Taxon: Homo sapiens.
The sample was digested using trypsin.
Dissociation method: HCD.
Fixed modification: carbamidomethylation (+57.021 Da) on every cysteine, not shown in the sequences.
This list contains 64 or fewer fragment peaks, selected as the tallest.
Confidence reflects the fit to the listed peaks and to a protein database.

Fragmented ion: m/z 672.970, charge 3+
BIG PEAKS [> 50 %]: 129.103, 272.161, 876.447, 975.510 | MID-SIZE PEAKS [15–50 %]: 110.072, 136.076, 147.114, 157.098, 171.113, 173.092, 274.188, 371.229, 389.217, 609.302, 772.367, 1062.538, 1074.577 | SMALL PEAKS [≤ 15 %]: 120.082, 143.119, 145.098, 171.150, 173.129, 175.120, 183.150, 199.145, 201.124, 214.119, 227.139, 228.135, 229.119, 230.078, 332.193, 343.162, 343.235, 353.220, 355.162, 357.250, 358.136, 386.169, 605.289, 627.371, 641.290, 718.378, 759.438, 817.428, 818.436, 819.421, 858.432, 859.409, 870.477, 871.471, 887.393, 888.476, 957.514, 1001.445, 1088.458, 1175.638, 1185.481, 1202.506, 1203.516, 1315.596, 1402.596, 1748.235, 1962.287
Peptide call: [Carbamyl]-IGGDAGTSLNSNDYGYGGQK (near certain, 99%)
Theoretical neutral mass: 2015.8821 Da; Bond coverage: 13 of 19; From protein: Far upstream element-binding protein 1 (FUBP1, Q96AE4); Protein positions: 45-64; Residues whose order the peaks leave open: G3-D4, A5-S8, G15-Y16, G18-Q19
Fragment annotation: 129.103 -> a1, 136.076 -> imm. Y, 147.114 -> y1, 157.098 -> b1, 214.119 -> b2, 230.078 -> internal-GGD, 332.193 -> y3, 386.169 -> b4, 389.217 -> y4, 609.302 -> y6, 772.367 -> y7, 887.393 -> y8, 1001.445 -> y9, 1088.458 -> y10, 1185.481 -> y11-NH3, 1202.506 -> y11, 1203.516 -> y11 iso1, 1315.596 -> y12